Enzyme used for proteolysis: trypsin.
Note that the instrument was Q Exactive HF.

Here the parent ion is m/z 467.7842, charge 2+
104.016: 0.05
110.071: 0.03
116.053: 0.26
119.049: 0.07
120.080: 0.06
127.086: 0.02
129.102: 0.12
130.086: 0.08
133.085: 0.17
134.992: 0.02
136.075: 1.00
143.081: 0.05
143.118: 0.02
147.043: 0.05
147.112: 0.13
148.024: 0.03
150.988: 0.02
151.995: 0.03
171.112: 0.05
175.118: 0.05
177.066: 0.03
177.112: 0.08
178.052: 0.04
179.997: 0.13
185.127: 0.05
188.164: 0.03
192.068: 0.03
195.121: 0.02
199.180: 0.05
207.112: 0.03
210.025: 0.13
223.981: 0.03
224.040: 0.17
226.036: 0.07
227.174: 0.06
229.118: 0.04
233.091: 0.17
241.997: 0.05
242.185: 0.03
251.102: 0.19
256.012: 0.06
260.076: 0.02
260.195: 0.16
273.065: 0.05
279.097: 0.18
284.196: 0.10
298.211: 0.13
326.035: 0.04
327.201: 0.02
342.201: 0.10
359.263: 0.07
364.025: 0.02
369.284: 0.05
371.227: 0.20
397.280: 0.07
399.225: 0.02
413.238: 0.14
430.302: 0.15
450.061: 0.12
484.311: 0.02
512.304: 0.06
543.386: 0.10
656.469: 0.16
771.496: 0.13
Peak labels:
147.112: y1 +K
260.195: y2 +L
359.263: y3 +V
430.302: y4 +A
543.386: y5 +I
656.469: y6 +L
771.496: y7 +D
279.097: b2 +YD
129.102: y1-H2O
130.086: y1-NH3
242.185: y2-H2O
251.102: a2
284.196: internal-IAV
298.211: internal-LIA
342.201: internal-DLI
397.280: internal-LIAV
413.238: internal-DLIA
136.075: immonium Y
Match: YDLIAVLK
Match confidence: 99%
Mods: none
Neutral mass: 933.554 Da
Residues the ladder does not order: none